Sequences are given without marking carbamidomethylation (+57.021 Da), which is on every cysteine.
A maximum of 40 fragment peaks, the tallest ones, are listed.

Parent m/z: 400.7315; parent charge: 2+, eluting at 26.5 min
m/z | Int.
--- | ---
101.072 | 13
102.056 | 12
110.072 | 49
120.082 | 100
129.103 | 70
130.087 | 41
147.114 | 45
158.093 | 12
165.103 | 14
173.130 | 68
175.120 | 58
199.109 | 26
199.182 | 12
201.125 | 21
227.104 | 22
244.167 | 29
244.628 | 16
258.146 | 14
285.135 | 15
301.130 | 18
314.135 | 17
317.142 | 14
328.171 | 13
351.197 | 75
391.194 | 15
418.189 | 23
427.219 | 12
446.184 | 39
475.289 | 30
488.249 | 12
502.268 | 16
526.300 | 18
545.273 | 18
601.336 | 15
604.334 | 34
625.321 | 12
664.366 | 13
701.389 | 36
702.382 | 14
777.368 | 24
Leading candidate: VPESLQK - almost certain
Molecular formula: C35H61N9O12
Calculated monoisotopic mass: 799.4440 Da
Intensity explained: 36%
Cleavages seen: 4 of 6
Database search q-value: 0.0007
Protein's organism: Candida albicans
Residues whose order the peaks leave open: S4-Q6
Peak assignments: 147.114 y(1); 475.289 y(4); 604.334 y(5); 701.389 y(6); 351.197 y(6)(2+); 129.103 y(1)-18; 130.087 y(1)-17; 258.146 y(2)-17; 314.135 int. PES; 427.219 int. PESL; 101.072 imm Q; 102.056 imm E

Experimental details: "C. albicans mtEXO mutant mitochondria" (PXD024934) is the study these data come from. The sample was taken from Candida albicans. Isolated mitochondria; filter-aided sample preparation with trypsin digestion on 30 kDa spin filters; LC-MS/MS on an LTQ Orbitrap Elite. The protein sample was treated with trypsin for digestion. Mass spectrometer LTQ Orbitrap Elite, fragmentation HCD.